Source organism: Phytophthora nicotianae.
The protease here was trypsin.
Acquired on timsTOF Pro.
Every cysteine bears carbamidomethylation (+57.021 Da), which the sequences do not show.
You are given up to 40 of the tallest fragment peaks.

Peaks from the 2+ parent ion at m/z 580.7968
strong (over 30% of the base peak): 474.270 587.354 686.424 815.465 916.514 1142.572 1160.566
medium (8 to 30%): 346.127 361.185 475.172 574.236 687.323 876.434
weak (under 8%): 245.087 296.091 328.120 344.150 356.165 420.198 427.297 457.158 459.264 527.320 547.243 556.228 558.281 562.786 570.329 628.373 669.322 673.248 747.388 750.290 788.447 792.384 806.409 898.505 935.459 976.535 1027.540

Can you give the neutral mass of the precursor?
Result 1159.579 Da; calc: (m/z − 1.00728) × 2.

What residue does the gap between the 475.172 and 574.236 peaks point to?
The spacing of 99.064 matches valine (V), whose residue mass is 99.068.

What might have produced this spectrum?
DETEVLLADR [99%]

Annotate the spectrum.
mz,ion
346.127,b3
361.185,y3
457.158,b4-H2O
474.270,y4
475.172,b4
556.228,b5-H2O
570.329,y5-NH3
574.236,b5
587.354,y5
686.424,y6
687.323,b6
815.465,y7
898.505,y8-H2O
916.514,y8
1027.540,y9-H2O

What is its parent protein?
ABC1 family protein C21C3.03 (AM588_10007924, A0A0W8DPS6), residues 371 to 380 (shared; other genes: 9).